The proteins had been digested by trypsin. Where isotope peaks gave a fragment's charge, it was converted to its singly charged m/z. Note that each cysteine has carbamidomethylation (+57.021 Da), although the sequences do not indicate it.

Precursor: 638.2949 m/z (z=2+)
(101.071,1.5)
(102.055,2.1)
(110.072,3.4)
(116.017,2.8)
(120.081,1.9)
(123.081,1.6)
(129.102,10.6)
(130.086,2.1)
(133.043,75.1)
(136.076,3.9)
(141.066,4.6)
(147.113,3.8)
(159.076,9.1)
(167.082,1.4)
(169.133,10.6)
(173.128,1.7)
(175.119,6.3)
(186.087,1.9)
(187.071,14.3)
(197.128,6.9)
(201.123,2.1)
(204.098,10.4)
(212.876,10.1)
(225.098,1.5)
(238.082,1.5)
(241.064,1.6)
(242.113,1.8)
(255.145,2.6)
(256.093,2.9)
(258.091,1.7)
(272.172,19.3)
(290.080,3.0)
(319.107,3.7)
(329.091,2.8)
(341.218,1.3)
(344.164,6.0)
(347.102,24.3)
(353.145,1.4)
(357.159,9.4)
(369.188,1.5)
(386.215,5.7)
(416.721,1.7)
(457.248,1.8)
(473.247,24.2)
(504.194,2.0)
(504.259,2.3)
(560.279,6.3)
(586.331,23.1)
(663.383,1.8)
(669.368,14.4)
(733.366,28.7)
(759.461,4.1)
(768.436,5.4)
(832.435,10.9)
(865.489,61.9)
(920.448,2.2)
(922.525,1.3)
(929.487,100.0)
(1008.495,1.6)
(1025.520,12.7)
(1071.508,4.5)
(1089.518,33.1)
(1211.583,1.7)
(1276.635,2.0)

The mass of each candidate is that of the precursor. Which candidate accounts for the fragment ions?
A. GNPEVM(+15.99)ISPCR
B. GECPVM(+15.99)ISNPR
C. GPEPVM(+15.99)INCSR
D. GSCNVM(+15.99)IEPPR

Chosen: B (GECPVM(+15.99)ISNPR). The b and y ions that match come to 1 for A, 12 for B, 1 for C and 2 for D.

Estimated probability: 99%
Assigned peaks:
immonium E 102.055
immonium C(cam) 133.043
a2+ 159.076
internal PV-CO 169.133
internal IS-CO 173.128
y1+ 175.119
b2+ 187.071
internal PV 197.128
internal IS 201.123
y2-NH3+ 255.145
internal CP 258.091
y2+ 272.172
internal EC 290.080
a3+ 319.107
b3-H2O+ 329.091
internal PVM(+15.99) 344.164
b3+ 347.102
internal CPV 357.159
y3-NH3+ 369.188
y3+ 386.215
y7++ 416.721
internal PVM(+15.99)I 457.248
y4+ 473.247
internal CPVM(+15.99) 504.194
y5+ 586.331
y6-CH4SO+ 669.368
y6+ 733.366
y7-CH4SO+ 768.436
y7+ 832.435
y8-CH4SO+ 865.489
y8+ 929.487
y9-CH4SO+ 1025.520
y9-H2O+ 1071.508
y9+ 1089.518